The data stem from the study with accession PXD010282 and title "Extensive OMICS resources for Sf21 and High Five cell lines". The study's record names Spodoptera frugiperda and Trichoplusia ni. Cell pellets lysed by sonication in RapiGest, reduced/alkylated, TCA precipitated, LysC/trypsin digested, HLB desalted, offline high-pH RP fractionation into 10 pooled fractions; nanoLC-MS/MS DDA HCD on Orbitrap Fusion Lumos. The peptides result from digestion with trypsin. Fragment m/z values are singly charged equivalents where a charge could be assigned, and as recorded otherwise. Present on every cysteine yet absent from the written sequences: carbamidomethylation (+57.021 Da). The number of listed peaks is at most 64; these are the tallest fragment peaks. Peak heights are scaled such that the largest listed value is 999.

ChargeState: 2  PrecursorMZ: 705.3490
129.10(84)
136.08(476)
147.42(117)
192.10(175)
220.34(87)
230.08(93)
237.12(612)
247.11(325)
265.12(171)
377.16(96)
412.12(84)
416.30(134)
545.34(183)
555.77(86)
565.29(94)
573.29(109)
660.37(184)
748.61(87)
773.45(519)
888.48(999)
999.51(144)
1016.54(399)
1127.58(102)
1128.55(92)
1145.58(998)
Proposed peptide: YTEQDLDELRK (99%)
Modifications: none | Formula: C60H96N16O23 | Calculated mass: 1408.6834 Da | Precursor error: +0.0 ppm | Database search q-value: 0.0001 | Protein match: Serine/threonine-protein kinase RIO2 (LOC113503504, A0A7E5WMF0) | Protein positions: 346-356 | Protein's organism: Trichoplusia ni
Labelled peaks:
129.10(84) y1-H2O
136.08(476) Y immonium
147.42(117) n/a
192.10(175) n/a
220.34(87) n/a
230.08(93) n/a
237.12(612) a2
247.11(325) b2-H2O
265.12(171) b2
377.16(96) n/a
412.12(84) n/a
416.30(134) y3
545.34(183) y4
555.77(86) n/a
565.29(94) n/a
573.29(109) y9^2
660.37(184) y5
748.61(87) n/a
773.45(519) y6
888.48(999) y7
999.51(144) y8-NH3
1016.54(399) y8
1127.58(102) y9-H2O
1128.55(92) y9-NH3
1145.58(998) y9